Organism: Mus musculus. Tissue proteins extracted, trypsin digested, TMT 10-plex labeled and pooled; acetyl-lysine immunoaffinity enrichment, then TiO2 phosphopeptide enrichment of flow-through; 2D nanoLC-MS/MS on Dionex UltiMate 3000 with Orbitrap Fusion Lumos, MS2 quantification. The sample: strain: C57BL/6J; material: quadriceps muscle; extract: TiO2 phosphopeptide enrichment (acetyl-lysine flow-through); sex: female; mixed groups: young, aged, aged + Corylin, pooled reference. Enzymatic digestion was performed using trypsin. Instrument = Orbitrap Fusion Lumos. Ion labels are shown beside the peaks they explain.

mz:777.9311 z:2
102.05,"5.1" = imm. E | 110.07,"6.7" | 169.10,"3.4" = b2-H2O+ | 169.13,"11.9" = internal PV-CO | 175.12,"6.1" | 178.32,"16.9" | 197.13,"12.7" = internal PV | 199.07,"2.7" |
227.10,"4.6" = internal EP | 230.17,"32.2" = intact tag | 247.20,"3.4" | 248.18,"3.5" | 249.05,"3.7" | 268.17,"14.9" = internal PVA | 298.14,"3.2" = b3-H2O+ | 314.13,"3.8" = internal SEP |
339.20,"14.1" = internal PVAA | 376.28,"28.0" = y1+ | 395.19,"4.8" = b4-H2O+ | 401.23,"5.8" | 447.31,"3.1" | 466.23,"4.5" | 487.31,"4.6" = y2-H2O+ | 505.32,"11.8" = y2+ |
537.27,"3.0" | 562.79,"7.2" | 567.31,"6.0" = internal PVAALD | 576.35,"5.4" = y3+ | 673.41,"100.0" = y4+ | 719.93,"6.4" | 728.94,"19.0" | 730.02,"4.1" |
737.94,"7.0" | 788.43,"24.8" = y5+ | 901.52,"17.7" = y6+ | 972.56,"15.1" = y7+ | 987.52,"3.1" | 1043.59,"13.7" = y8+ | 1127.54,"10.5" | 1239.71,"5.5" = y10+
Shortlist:
* VSEPVAALDPAEK[TMT6plex]	secure
PTMs: a TMT 6/10/11-plex tag on K13
Mass error: -1.8 ppm
Bond coverage: 9 of 12
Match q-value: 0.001
Taxon: Mus musculus
Observed mass: 1553.848 Da